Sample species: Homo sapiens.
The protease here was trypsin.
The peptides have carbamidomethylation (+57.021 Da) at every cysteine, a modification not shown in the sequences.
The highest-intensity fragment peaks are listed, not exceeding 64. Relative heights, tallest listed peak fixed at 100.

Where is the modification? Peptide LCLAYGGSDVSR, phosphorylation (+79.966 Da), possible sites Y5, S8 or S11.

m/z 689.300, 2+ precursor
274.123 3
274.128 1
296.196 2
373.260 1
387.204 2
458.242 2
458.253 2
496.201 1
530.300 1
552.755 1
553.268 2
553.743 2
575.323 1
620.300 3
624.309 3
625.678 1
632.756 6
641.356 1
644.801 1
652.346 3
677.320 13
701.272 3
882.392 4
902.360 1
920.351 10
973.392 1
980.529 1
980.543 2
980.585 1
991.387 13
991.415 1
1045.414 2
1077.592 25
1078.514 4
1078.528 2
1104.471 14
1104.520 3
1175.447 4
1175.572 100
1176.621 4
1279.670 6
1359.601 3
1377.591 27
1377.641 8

The modified residue is Y5: LCLAY(+79.97)GGSDVSR. Placement on Y5 fits y(6) at 620.300, y(7) at 677.320 and b(5) at 701.272; placement on S8 does not. Ion(s) y(6) at 620.300, y(7) at 677.320 and b(5) at 701.272: match for Y5, no match for S11.

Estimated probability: 99%
Fragment annotation:
y(6) 620.30
y(7) 677.32
y(8) 920.35
y(9) 991.39
y(9)++ 496.20
y(10) 1104.47
y(11)++ 632.76
b(2) 274.12
b(3) 387.20
b(4) 458.24
b(5) 701.27
precursor 1377.59